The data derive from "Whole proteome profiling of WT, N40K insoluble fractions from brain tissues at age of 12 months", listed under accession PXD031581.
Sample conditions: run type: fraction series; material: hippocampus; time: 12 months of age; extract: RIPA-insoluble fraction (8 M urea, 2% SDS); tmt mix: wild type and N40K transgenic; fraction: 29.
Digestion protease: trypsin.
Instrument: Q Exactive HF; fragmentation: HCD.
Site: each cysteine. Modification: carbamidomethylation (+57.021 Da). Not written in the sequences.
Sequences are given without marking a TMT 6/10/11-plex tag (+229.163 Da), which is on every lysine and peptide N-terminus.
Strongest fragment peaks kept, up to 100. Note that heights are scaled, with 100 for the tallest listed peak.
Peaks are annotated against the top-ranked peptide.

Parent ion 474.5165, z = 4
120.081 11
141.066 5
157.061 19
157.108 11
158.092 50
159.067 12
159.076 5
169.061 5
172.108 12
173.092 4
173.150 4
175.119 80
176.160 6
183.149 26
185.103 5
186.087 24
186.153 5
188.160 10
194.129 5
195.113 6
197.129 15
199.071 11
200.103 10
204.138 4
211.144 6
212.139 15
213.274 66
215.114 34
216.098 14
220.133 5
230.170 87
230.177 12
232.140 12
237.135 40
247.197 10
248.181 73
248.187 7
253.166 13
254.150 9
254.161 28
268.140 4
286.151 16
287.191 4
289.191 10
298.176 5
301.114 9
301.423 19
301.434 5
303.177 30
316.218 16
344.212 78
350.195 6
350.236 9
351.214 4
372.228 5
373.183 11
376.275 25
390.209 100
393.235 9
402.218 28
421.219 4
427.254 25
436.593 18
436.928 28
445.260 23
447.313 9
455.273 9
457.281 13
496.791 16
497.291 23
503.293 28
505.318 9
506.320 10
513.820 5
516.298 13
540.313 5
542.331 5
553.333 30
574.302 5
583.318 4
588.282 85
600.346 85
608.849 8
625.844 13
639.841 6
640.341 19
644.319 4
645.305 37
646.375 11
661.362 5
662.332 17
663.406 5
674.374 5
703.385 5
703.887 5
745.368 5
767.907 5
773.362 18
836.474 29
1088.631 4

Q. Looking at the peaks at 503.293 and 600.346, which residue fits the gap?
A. A difference of 97.053 is observed; it matches proline (P), residue mass 97.053.

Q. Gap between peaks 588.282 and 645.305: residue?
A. The difference is 57.023, which corresponds to glycine (G), residue mass 57.021.

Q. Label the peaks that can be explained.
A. 141.066 -> internal SA-H2O, 157.108 -> y1-H2O, 158.092 -> y1-NH3, 159.076 -> internal SA, 175.119 -> y1, 183.149 -> internal PL-CO, 186.087 -> internal GQ, 211.144 -> internal PL, 215.114 -> y2-NH3, 216.098 -> internal SAG, 230.170 -> tag ion, 232.140 -> y2, 254.161 -> internal RP, 286.151 -> y3-NH3, 298.176 -> internal PLS, 301.114 -> internal DGQ, 303.177 -> y3, 316.218 -> a1, 344.212 -> b1, 351.214 -> internal PRP, 373.183 -> y4-NH3, 390.209 -> y4, 427.254 -> y8++, 436.593 -> y12+++, 436.928 -> y12+++ iso1, 445.260 -> a2, 455.273 -> internal GQLR, 496.791 -> y9-NH3++, 503.293 -> y5, 553.333 -> y10-NH3++, 583.318 -> y6-NH3, 588.282 -> b3, 600.346 -> y6, 639.841 -> b9-NH3++, 645.305 -> b4, 703.385 -> y13-NH3++, 703.887 -> y13-NH3++ iso1, 745.368 -> a5, 767.907 -> y14-NH3++, 773.362 -> b5, 836.474 -> y8-NH3

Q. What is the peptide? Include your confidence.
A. NEDGQLRPRPLSAGR
Chance of being right: 99%